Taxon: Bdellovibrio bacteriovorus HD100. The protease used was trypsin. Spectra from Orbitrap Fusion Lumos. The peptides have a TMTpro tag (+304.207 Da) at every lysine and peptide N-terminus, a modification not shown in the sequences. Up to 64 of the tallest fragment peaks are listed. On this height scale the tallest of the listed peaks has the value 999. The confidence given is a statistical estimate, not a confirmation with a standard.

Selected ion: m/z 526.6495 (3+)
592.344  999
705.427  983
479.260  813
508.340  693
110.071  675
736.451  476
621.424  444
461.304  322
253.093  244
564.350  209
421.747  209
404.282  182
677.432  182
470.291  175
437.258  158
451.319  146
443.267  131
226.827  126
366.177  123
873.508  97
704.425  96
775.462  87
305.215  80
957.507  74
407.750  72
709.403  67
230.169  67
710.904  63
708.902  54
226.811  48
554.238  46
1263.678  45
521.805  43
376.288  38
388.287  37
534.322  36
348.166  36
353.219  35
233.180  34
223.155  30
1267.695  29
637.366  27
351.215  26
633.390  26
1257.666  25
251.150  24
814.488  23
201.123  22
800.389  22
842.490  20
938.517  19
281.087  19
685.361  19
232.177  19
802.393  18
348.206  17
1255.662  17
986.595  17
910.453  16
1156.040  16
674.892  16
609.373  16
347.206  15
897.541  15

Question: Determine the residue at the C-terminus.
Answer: Lysine [K].

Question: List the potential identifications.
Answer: VGMLHDIGK, probability 99%

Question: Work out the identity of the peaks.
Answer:
immonium H 110.071
LH-CO internal 223.155
LH internal 251.150
HD internal 253.093
cleaved tag 305.215
LHD internal 366.177
a1 376.288
b1 404.282
b5²⁺ 421.747
y5²⁺ 437.258
y1 451.319
b2 461.304
b6²⁺ 479.260
y2 508.340
a3 564.350
b3 592.344
y3 621.424
a4 677.432
b4 705.427
y4 736.451
a5 814.488
b5 842.490
y5 873.508
b6 957.507
y6 986.595